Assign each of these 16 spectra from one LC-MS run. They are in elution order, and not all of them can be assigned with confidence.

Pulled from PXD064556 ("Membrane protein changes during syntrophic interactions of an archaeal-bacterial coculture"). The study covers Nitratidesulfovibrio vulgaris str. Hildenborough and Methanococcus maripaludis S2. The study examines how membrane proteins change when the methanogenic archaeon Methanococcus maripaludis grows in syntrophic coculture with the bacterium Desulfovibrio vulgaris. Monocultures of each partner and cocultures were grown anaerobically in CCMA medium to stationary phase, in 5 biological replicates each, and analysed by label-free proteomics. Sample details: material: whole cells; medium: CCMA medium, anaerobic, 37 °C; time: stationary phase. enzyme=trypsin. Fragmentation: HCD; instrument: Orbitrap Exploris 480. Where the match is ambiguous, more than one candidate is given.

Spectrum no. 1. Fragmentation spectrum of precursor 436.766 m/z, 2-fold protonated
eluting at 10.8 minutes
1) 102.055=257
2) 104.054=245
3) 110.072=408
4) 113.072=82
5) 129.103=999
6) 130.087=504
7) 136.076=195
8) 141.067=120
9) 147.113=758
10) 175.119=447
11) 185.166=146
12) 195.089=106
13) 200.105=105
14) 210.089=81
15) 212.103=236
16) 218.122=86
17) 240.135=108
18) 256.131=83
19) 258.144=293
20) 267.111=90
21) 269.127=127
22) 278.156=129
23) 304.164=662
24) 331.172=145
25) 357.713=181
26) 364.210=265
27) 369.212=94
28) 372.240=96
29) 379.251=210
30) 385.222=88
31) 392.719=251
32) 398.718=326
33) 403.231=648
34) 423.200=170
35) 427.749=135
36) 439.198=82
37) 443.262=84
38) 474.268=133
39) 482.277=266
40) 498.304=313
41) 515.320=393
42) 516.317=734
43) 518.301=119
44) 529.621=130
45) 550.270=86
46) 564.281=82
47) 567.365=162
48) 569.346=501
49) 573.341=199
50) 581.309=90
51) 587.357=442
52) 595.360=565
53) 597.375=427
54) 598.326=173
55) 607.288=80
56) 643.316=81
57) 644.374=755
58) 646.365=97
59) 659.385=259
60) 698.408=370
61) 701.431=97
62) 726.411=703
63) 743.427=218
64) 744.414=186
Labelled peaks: no assignments
Proposed peptide: no confident match
Observed mass: 871.517 Da

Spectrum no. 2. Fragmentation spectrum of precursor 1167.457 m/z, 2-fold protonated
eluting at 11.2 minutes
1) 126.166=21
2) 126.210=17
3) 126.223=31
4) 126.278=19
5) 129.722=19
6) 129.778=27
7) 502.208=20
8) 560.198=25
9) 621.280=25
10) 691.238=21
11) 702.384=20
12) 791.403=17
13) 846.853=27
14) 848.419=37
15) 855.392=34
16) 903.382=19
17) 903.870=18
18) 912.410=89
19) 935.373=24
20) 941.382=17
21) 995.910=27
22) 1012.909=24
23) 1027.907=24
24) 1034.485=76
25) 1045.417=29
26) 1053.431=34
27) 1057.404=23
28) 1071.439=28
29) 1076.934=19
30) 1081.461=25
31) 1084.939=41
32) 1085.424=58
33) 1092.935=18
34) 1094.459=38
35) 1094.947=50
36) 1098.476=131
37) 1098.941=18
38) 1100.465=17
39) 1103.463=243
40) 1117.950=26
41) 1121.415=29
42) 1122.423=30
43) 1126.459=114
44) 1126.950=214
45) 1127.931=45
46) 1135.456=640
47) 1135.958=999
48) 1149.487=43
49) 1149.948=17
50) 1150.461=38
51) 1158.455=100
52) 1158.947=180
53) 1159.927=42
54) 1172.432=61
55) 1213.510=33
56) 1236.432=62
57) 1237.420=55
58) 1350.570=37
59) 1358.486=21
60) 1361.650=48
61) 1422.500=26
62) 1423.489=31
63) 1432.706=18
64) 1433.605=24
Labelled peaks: 621.280 (y5) | 855.392 (y7 +PH) | 912.410 (y8 +G) | 1098.476 (y10 +GE) | 1213.510 (y11 +D) | 1350.570 (y12 +H) | 1121.415 (b11) | 1236.432 (b12 +D) | 1422.500 (b14 +GE) | 935.373 (b18 2+) | 1027.907 (b20 2+ +GQ) | 1084.939 (b21 2+ +N) | 848.419 (y8-CH4SO) | 1034.485 (y10-CH4SO) | 1081.461 (y10-NH3) | 1433.605 (y13-CH4SO) | 560.198 (b7-H2O) | 691.238 (b8-H2O) | 1057.404 (b11-CH4SO) | 1172.432 (b12-CH4SO) | 1135.456 (precursor-CH4SO 2+) | 1158.455 (precursor-H2O 2+) | 1158.947 (precursor-NH3 2+) | 1122.423 (b11 iso1) | 1135.958 (precursor-CH4SO 2+ iso1)
Proposed peptide: GGMGSGMMQM(+15.99)HDGEGPHRGQNM(+15.99)
Confidence in the match: 80%
Competing matches: GGMGSGMM(+15.99)QMHDGEGPHRGQNM(+15.99) [10%]
Same sequence; the site is what is uncertain.
Observed mass: 2332.899 Da

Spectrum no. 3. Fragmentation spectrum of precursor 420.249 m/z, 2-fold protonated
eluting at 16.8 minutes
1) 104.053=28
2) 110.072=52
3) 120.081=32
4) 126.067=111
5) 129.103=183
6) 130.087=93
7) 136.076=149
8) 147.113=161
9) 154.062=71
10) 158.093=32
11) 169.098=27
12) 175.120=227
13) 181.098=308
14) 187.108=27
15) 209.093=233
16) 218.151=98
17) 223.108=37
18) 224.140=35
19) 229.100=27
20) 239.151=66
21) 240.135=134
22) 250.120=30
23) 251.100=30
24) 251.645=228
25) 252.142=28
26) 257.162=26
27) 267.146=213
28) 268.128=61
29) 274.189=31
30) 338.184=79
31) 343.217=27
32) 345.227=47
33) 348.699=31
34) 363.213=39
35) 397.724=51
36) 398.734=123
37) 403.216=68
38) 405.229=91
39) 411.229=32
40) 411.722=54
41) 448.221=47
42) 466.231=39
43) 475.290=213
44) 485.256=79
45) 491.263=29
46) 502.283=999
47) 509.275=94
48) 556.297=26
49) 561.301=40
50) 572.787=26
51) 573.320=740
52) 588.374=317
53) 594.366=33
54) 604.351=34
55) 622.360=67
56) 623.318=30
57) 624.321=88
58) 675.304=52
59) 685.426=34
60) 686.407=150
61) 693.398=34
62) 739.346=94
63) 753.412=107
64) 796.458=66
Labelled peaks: no assignments
Proposed peptide: no peptide assigned
Observed mass: 838.483 Da

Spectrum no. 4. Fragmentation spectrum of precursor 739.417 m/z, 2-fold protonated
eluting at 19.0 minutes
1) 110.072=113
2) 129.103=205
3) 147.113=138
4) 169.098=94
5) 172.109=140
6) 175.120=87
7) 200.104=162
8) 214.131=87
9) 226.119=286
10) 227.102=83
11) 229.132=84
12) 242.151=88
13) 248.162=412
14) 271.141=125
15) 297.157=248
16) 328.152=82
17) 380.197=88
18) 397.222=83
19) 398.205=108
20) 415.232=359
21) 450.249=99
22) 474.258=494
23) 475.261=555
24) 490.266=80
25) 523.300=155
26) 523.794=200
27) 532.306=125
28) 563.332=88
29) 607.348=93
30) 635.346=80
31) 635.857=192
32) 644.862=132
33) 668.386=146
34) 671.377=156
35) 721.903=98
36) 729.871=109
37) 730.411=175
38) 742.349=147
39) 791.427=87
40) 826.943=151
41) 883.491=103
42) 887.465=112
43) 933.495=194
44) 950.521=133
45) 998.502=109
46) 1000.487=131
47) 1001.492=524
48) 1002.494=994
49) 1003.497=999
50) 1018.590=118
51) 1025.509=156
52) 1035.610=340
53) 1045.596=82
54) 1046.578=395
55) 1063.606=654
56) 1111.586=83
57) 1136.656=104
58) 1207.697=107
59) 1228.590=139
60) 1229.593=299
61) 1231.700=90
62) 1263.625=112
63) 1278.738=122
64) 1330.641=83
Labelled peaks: no assignments
Proposed peptide: unidentified
Observed mass: 1476.819 Da

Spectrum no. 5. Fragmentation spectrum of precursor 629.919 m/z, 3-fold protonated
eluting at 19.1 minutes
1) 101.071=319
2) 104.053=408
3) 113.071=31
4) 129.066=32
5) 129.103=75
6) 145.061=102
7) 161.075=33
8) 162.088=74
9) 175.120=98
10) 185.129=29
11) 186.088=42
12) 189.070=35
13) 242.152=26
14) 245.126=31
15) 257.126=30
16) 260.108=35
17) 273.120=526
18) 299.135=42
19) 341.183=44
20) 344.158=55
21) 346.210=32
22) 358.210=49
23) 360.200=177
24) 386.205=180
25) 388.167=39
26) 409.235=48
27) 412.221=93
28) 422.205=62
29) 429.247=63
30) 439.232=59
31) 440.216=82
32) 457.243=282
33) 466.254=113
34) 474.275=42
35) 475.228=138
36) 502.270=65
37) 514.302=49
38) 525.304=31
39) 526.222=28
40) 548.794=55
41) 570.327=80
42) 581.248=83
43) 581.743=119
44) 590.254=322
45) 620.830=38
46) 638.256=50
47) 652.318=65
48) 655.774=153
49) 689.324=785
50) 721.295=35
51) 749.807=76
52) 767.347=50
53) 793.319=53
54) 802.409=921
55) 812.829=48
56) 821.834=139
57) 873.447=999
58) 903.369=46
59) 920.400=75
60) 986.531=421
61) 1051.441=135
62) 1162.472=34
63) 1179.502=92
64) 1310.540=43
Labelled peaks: 175.120 (y1 +R) | 409.235 (y3 +PH) | 466.254 (y4 +G) | 652.318 (y6 +GE) | 767.347 (y7 +D) | 1051.441 (y9 +M(+15.99)H) | 526.222 (y9 2+) | 1179.502 (y10 +Q) | 590.254 (y10 2+) | 1310.540 (y11 +M) | 655.774 (y11 2+) | 721.295 (y12 2+ +M) | 749.807 (y13 2+ +G) | 793.319 (y14 2+ +S) | 821.834 (y15 2+ +G) | 1162.472 (y10-NH3) | 581.248 (y10-H2O 2+) | 581.743 (y10-NH3 2+) | 812.829 (y15-H2O 2+) | 101.071 (immonium Q) | 104.053 (immonium M)
Proposed peptide: GGMGSGMMQM(+15.99)HDGEGPHR
Confidence in the match: 95%
Competing matches: none
Mods: oxidation on M10; Observed mass: 1886.735 Da
Further peaks fit a co-eluting peptide: SGQLAIVDDQGR (2+), giving 145.061 (b2) | 273.120 (b3) | 360.200 (y3) | 386.205 (b4) | 457.243 (b5) | 475.228 (y4) | 570.327 (b6) | 689.324 (y6) | 802.409 (y7) | 873.447 (y8) | 986.531 (y9)

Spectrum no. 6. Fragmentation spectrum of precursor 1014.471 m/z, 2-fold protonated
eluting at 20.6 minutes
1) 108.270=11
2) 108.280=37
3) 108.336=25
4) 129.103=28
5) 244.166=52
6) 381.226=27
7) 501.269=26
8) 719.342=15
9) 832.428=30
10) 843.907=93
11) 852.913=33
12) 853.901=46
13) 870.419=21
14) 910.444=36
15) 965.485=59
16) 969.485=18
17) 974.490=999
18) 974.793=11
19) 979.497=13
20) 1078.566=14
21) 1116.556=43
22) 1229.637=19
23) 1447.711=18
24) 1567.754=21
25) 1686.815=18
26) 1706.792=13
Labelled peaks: no assignments
Proposed peptide: none found
Observed mass: 2026.927 Da

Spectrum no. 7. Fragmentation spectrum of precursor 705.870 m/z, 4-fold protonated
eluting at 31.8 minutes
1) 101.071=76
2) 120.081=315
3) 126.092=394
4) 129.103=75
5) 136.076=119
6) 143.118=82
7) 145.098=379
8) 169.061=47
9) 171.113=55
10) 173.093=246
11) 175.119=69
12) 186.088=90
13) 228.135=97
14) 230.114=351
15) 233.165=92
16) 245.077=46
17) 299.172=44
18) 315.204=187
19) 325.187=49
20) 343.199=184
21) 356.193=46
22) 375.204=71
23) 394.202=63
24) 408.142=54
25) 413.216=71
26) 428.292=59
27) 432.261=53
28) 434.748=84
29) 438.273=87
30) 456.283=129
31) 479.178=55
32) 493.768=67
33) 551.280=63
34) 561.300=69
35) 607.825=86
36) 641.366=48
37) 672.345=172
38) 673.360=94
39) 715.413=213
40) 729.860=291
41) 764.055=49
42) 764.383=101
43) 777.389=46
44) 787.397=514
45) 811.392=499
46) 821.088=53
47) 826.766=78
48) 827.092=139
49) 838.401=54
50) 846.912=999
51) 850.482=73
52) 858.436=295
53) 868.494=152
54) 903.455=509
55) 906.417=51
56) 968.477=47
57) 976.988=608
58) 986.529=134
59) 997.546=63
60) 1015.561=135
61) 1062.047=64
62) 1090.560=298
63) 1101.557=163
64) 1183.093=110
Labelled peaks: 175.119 (y1 +R) | 432.261 (y3 +KE) | 561.300 (y4 +E) | 787.397 (y6 +PE) | 394.202 (y6 2+) | 858.436 (y7 +A) | 986.529 (y8 +K) | 493.768 (y8 2+) | 1101.557 (y9 +D) | 551.280 (y9 2+) | 607.825 (y10 2+ +I) | 672.345 (y11 2+ +E) | 729.860 (y12 2+ +D) | 811.392 (y13 2+ +Y) | 846.912 (y14 2+ +A) | 903.455 (y15 2+ +I) | 976.988 (y16 2+ +F) | 1062.047 (y17 2+ +K(+42.01)) | 1090.560 (y18 2+ +G) | 1183.093 (y20 2+ +GQ) | 826.766 (y21 3+ +L) | 173.093 (b2 +TA) | 230.114 (b3 +G) | 343.199 (b4 +L) | 456.283 (b5 +L) | 641.366 (b7 +GQ) | 868.494 (b9 +GK(+42.01)) | 434.748 (b9 2+) | 1015.561 (b10 +F) | 838.401 (y14-NH3 2+) | 968.477 (y16-NH3 2+) | 325.187 (b4-H2O) | 438.273 (b5-H2O) | 850.482 (b9-H2O) | 997.546 (b10-H2O) | 673.360 (b13-NH3 2+) | 145.098 (a2) | 315.204 (a4) | 171.113 (int(GL)) | 186.088 (int(GQ)) | 228.135 (int(GK(+42.01))) | 245.077 (int(DE)) | 299.172 (int(LGQ)) | 356.193 (int(QGK(+42.01))) | 375.204 (int(GK(+42.01)F)) | 408.142 (int(YDE)) | 413.216 (int(GQGK(+42.01))) | 479.178 (int(AYDE)) | 101.071 (immonium Q) | 120.081 (immonium F) | 126.092 (immonium K(ac)-NH3) | 136.076 (immonium Y) | 143.118 (immonium K(ac))
Proposed peptide: TAGLLGQGK(+42.01)FIAYDEIDKAPEEKER
Confidence in the match: 99%
Competing matches: none
Mods: acetylation on K9; Observed mass: 2819.451 Da

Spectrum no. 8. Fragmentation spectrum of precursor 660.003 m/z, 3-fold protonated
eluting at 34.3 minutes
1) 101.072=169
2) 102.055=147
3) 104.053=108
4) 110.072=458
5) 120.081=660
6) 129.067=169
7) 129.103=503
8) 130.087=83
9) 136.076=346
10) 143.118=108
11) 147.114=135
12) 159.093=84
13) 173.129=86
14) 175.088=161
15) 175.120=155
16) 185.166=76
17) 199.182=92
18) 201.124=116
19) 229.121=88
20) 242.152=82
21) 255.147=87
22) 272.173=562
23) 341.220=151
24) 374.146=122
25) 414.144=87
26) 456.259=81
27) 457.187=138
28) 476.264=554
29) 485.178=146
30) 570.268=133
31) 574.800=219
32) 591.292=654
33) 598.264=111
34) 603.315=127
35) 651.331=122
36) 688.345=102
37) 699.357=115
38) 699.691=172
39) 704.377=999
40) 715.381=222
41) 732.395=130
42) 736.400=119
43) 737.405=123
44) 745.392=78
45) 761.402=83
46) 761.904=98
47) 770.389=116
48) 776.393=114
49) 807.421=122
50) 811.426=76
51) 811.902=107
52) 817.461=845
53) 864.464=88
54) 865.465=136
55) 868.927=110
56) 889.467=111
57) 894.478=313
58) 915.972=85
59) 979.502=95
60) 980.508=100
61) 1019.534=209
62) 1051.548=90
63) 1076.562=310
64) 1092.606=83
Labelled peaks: 175.120 (y1 +R) | 1076.562 (y9) | 811.902 (y13 2+) | 868.927 (y14 2+ +N) | 242.152 (b2 +QL) | 603.315 (y10-H2O 2+) | 101.072 (a1) | 102.055 (immonium E) | 104.053 (immonium M) | 120.081 (immonium F)
Proposed peptide: QLNRENFMRELETAAR
Confidence in the match: 30%
Competing matches: none
Observed mass: 1976.987 Da

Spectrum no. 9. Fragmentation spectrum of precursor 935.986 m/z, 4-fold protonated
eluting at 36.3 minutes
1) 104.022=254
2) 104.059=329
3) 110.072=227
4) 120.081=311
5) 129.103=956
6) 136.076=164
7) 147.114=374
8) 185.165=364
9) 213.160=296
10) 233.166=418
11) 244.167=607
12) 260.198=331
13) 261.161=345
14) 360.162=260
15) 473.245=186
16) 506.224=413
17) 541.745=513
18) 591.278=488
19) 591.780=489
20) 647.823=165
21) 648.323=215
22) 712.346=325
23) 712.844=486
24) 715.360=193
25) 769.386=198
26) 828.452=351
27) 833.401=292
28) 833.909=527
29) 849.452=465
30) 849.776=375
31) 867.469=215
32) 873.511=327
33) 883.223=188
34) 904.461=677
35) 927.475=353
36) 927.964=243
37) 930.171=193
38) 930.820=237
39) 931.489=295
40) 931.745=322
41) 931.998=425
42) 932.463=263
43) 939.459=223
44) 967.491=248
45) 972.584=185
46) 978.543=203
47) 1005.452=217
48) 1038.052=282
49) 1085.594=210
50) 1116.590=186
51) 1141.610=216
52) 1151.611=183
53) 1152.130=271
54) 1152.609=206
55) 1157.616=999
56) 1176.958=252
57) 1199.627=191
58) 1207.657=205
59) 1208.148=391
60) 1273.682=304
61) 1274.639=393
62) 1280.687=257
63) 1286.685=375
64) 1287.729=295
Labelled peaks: no assignments
Proposed peptide: not identified
Observed mass: 3739.915 Da

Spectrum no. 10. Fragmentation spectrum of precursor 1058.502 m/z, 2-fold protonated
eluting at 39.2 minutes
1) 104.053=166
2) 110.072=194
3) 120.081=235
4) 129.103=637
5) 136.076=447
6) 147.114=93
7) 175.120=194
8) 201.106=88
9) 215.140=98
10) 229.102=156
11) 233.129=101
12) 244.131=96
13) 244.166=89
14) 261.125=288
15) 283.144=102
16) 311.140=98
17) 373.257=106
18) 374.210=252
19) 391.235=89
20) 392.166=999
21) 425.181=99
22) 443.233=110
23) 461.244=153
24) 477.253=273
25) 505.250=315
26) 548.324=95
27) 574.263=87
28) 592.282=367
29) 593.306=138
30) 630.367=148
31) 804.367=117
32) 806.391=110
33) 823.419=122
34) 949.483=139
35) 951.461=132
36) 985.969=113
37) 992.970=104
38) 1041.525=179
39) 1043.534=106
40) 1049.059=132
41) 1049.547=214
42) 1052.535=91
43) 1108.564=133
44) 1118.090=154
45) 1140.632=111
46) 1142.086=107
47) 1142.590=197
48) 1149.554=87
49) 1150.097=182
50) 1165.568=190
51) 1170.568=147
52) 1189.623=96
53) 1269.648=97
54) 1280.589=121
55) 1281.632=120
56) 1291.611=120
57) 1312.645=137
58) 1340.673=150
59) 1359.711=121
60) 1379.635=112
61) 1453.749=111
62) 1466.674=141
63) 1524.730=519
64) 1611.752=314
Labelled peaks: no assignments
Proposed peptide: no reliable match
Observed mass: 2114.989 Da

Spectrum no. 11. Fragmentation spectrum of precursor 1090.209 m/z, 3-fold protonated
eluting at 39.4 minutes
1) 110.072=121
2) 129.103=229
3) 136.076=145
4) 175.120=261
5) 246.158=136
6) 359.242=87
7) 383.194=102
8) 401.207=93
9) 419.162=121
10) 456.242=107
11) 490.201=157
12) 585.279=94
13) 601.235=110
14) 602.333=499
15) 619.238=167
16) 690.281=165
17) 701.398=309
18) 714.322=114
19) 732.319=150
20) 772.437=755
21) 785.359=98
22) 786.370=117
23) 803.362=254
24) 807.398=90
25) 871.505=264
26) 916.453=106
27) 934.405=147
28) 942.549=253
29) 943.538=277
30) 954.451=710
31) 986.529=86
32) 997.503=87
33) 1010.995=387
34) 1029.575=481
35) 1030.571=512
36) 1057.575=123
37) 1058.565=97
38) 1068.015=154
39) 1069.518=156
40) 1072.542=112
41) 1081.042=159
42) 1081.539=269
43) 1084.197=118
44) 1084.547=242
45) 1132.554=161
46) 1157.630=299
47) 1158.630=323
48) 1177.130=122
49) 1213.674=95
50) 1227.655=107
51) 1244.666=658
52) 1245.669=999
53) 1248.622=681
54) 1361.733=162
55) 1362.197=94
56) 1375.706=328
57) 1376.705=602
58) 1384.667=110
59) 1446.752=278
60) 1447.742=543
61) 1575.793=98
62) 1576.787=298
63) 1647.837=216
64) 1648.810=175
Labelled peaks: 175.120 (y1 +R) | 1248.622 (y10) | 807.398 (y13 2+ +HDI) | 1132.554 (b10) | 1384.667 (b12 +HD) | 954.451 (b17 2+) | 1010.995 (b18 2+ +I) | 916.453 (y7-NH3) | 1084.197 (precursor-H2O 3+) | 110.072 (immonium H) | 136.076 (immonium Y)
Proposed peptide: YVIIGAREDDHDLSAHDIPAFFTHMLER
Confidence in the match: 60%
Competing matches: none
Observed mass: 3267.605 Da

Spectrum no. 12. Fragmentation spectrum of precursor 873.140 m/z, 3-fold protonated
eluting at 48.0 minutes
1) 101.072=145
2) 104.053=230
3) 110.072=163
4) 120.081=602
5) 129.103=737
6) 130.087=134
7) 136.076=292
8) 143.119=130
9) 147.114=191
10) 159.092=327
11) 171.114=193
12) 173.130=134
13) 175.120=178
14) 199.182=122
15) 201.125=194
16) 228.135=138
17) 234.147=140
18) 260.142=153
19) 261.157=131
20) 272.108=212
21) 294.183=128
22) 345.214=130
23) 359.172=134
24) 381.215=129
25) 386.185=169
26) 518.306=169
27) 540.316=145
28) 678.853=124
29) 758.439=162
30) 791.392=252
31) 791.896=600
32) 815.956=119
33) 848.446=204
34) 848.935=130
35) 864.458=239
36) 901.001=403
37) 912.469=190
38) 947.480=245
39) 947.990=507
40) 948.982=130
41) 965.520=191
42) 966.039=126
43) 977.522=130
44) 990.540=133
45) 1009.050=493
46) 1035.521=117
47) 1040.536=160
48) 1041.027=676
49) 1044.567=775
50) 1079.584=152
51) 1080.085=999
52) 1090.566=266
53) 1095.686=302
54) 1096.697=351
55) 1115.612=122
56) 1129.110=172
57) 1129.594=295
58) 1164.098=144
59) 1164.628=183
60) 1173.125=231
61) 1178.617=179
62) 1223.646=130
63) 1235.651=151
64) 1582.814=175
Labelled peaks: no assignments
Proposed peptide: no peptide assigned
Observed mass: 2616.398 Da

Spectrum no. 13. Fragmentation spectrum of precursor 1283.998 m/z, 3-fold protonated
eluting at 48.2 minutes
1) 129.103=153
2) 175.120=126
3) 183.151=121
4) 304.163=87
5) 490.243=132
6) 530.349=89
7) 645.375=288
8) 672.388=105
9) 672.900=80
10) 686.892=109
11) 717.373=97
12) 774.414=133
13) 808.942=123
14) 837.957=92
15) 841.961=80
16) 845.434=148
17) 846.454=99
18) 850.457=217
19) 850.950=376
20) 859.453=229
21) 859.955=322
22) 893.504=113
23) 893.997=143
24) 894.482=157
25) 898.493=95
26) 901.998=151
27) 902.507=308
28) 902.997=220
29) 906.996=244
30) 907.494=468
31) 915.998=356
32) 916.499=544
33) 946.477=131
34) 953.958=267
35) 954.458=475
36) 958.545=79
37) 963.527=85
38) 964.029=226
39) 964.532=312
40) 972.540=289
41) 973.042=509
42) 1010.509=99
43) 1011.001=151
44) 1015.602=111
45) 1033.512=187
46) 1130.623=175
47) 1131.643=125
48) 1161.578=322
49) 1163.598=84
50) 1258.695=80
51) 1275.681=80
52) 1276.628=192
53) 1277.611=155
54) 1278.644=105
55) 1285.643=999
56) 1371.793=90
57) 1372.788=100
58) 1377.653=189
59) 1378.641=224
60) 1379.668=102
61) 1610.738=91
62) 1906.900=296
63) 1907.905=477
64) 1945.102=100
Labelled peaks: no assignments
Proposed peptide: unknown
Observed mass: 3848.972 Da

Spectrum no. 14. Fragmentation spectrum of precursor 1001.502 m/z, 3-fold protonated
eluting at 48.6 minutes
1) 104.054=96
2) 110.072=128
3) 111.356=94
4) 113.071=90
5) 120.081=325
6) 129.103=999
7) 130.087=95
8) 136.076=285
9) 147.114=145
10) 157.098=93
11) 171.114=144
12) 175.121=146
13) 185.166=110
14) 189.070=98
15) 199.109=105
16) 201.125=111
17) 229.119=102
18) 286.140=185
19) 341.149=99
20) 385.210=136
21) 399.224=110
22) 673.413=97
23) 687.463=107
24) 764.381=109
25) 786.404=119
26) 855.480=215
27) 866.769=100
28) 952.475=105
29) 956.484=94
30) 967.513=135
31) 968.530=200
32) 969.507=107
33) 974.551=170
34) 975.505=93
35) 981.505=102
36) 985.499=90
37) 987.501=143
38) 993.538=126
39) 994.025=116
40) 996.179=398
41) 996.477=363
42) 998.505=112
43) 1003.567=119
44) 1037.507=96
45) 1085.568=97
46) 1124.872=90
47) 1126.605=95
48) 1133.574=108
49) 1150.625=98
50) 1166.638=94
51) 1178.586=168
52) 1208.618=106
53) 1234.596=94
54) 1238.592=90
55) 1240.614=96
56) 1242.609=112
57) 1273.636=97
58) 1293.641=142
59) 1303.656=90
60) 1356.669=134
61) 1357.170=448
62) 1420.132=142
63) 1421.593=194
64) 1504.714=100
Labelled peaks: no assignments
Proposed peptide: not identified
Observed mass: 3001.484 Da

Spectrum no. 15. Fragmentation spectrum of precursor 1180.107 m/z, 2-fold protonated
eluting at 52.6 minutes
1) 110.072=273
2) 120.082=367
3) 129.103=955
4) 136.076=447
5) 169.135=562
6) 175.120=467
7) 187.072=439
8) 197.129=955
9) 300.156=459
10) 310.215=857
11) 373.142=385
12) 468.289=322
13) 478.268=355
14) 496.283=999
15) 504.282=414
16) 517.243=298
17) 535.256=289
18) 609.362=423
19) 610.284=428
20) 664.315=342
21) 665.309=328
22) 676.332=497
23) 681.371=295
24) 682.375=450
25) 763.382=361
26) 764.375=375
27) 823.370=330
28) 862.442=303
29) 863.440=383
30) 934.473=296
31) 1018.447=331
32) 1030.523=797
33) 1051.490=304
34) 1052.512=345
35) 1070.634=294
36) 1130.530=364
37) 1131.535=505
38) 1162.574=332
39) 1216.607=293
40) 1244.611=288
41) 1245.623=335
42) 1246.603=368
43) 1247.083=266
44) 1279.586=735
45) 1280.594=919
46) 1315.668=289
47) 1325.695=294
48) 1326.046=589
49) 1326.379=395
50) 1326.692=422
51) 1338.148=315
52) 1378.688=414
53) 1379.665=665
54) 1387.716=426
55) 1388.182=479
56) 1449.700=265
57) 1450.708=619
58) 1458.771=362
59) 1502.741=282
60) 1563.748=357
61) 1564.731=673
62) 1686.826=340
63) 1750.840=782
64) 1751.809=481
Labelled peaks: no assignments
Proposed peptide: no reliable match
Observed mass: 2358.199 Da

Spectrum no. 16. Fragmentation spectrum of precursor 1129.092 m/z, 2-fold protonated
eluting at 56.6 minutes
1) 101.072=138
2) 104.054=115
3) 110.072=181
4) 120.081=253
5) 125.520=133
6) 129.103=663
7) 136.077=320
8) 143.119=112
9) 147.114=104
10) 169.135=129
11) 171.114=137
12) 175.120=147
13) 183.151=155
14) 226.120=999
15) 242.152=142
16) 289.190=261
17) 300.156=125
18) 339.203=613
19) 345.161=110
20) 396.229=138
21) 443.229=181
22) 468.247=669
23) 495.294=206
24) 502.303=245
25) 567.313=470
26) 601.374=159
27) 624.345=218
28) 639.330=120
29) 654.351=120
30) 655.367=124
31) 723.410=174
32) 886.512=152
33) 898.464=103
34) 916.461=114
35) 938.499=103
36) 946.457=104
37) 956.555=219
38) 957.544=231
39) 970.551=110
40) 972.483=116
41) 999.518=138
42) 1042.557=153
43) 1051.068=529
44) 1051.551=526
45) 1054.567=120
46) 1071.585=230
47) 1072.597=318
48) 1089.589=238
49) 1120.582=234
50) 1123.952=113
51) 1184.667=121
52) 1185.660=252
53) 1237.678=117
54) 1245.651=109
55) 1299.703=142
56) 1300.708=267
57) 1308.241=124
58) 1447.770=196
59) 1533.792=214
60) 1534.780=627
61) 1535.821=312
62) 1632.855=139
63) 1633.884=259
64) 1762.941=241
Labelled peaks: no assignments
Proposed peptide: no confident match
Observed mass: 2256.169 Da
Some peaks fit a peptide that may have been co-isolated: GVPQIEVSFDIDANGIVNVAAK (2+), giving 147.114 (y1) | 495.294 (b5) | 956.555 (y10) | 1071.585 (y11) | 1184.667 (y12) | 1533.792 (y15) | 1632.855 (y16)